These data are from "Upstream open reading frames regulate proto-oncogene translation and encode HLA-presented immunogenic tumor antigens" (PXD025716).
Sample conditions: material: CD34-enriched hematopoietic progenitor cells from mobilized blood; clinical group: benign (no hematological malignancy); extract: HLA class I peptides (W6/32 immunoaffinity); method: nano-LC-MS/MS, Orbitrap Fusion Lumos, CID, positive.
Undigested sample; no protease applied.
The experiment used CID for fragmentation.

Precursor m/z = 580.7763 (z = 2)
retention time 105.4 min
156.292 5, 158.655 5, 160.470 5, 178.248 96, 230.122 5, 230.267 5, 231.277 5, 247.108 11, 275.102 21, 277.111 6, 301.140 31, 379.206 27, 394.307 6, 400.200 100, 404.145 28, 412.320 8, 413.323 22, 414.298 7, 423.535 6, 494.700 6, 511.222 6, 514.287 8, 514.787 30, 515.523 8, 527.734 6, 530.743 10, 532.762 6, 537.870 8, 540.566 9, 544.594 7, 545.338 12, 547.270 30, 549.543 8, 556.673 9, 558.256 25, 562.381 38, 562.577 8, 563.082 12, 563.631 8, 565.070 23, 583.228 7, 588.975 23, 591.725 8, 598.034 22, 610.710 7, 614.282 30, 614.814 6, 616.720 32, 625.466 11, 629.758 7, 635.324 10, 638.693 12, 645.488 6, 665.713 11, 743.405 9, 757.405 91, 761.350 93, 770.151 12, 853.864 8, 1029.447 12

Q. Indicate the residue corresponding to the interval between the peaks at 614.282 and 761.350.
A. The observed gap, 147.068, agrees with the residue mass of phenylalanine (F), 147.068.

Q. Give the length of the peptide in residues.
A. It contains 9 residues.

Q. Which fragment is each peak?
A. 247.108: a2+, 275.102: b2+, 379.206: y6++, 400.200: y3+, 404.145: b3+, 547.270: y4+, 614.282: b5+, 757.405: y6+, 761.350: b6+, 1029.447: b8+

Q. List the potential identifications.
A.
1) (pyro)-QYEPLFHML	99%

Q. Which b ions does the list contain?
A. b2, b3, b5, b6 and b8.